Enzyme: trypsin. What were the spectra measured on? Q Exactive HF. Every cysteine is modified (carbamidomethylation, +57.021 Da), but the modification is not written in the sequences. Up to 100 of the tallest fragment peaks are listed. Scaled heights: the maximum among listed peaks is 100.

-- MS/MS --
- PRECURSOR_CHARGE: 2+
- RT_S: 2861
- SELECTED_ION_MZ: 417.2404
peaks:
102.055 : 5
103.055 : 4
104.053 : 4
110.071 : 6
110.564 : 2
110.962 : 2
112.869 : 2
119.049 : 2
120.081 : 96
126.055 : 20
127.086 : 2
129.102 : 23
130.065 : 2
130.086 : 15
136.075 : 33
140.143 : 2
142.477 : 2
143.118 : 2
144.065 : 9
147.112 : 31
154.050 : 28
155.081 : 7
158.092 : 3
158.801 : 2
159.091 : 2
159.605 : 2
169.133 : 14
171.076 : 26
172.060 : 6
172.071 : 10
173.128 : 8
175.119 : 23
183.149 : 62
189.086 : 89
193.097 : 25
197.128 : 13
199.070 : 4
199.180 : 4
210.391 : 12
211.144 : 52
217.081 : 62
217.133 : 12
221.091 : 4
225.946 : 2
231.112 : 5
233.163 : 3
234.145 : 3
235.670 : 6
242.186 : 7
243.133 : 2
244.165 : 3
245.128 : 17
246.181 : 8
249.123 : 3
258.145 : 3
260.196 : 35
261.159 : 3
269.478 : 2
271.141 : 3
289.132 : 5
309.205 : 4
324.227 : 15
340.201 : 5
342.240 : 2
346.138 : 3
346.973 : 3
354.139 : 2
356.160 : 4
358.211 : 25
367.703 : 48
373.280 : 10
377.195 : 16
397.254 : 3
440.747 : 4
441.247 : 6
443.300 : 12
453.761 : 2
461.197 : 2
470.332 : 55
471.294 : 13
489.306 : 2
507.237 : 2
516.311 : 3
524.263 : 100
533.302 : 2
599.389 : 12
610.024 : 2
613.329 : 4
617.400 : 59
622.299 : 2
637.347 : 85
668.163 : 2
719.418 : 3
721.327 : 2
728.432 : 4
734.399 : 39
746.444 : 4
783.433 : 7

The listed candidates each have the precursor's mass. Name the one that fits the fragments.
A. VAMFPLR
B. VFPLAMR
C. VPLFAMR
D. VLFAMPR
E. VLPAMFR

Option C. Matched fragment ions of the b and y series: 3 for A, 4 for B, 7 for C, 3 for D and 4 for E.

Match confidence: very likely, 95%
Peak labels:
* 524.263 = y4
* 120.081 = F immonium
* 637.347 = y5
* 367.703 = y6 2+
* 734.399 = y6
* 358.211 = int. PLF
* 175.119 = y1
* 377.195 = y3
* 169.133 = a2
* 197.128 = b2
* 289.132 = y2-NH3
* 104.053 = M immonium
* 158.092 = y1-NH3
* 507.237 = y4-NH3